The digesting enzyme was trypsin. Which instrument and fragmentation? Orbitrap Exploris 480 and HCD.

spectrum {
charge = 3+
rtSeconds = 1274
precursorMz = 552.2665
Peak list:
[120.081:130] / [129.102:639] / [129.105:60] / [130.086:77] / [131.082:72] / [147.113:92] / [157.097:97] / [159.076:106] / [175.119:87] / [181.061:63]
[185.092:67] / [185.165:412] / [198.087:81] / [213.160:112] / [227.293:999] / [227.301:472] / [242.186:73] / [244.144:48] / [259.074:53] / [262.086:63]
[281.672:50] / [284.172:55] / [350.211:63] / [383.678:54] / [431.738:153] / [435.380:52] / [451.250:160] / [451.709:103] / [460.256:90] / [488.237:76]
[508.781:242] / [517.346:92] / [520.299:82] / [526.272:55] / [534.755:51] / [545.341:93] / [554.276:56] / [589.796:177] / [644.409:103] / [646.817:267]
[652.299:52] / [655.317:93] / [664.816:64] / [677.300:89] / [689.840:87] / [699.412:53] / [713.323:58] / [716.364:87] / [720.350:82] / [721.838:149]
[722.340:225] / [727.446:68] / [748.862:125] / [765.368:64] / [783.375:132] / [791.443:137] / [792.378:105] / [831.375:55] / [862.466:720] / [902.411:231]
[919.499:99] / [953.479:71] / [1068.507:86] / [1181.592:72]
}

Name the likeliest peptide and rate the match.
ASGFNAM[Oxidation]EDAQTLRK
Probability: 0.99

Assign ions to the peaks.
147.113 -> y1, 517.346 -> y4, 554.276 -> y9 2+, 589.796 -> y10 2+, 646.817 -> y11 2+, 720.350 -> y12 2+, 748.862 -> y13 2+, 792.378 -> y14 2+, 159.076 -> b2, 129.102 -> y1-H2O, 130.086 -> y1-NH3, 699.412 -> y6-NH3, 350.211 -> y6-NH3 2+, 783.375 -> y14-H2O 2+, 198.087 -> b3-H2O, 131.082 -> a2, 120.081 -> immonium F

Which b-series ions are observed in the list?
b2.